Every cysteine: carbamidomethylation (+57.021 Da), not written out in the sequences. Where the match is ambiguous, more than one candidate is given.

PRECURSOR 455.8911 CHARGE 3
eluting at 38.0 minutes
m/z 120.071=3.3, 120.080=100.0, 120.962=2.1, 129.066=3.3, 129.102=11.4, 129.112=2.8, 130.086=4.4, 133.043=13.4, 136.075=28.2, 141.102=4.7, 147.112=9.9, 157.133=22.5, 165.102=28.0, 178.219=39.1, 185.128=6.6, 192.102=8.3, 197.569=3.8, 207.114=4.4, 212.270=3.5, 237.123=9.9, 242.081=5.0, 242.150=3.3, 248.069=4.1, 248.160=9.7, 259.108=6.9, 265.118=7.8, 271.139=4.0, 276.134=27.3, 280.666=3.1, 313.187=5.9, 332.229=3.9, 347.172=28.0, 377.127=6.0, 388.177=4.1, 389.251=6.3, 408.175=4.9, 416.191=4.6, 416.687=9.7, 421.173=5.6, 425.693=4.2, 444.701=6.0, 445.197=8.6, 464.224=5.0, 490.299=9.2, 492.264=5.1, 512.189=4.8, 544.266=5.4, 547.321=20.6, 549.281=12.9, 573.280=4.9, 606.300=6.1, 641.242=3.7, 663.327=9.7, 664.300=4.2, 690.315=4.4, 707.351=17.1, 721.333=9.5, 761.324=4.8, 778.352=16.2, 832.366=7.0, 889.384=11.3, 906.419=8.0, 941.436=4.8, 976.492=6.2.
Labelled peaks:
147.112: y1 +K
389.251: y2 +K[GG]
549.281: y3 +C
663.327: y4 +N
778.352: y5 +D
906.419: y6 +Q
276.134: b2 +FQ
347.172: b3 +A
129.102: y1-H2O
130.086: y1-NH3
761.324: y5-NH3
889.384: y6-NH3
444.701: y6-H2O^2+
445.197: y6-NH3^2+
259.108: b2-NH3
313.187: int. QAL
120.080: immonium F
133.043: immonium C(cam)
Top hit: FQALQDNCK[GG]K
Certainty: 0.99
Molecular formula: C57H92N18O19S
Matched intensity: 44%
Bonds covered: 8 of 9
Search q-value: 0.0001
Protein match: Activating signal cointegrator 1 complex subunit 3 (ASCC3, Q8N3C0)

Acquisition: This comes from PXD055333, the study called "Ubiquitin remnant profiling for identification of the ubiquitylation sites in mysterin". The sample under study is from Homo sapiens. Recorded for this sample: strain: HEK293T; material: cells; genotype: mysterin RING finger mutant (H4014N) overexpression; extract: K-ε-GG ubiquitin remnant peptide enrichment. Digestion: trypsin. Fragmentation was carried out by HCD, with Orbitrap Fusion Lumos as the instrument.